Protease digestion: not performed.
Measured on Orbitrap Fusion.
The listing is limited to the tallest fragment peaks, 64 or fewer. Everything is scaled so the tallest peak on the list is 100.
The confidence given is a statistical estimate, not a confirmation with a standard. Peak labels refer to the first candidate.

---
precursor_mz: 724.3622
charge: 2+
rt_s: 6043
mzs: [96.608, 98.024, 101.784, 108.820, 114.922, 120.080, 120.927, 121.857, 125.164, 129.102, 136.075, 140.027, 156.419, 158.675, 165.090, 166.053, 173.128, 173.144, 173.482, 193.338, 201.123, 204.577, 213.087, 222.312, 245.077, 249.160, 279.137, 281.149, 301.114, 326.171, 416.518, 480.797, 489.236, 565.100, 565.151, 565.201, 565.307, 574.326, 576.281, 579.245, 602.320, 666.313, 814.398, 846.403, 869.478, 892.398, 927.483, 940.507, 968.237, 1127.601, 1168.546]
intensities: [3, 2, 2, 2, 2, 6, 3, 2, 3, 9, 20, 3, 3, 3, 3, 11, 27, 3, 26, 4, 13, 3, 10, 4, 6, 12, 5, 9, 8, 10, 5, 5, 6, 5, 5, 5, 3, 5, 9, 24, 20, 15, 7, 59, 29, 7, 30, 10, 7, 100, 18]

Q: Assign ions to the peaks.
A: {"166.053": "y1", "279.137": "y2", "579.245": "y5", "846.403": "y8", "489.236": "b4", "602.320": "b5", "869.478": "b8", "940.507": "b9", "249.160": "a2", "574.326": "a5", "301.114": "int(AND)", "326.171": "int(LPD)", "136.075": "imm(Y)"}

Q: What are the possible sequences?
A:
#1 YLPDLPGIANDLM(ox), 99%

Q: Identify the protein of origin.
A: WASH complex subunit 1 (WASHC1, A8K0Z3), residues 249 to 261; it is shared, with other genes numbering 2.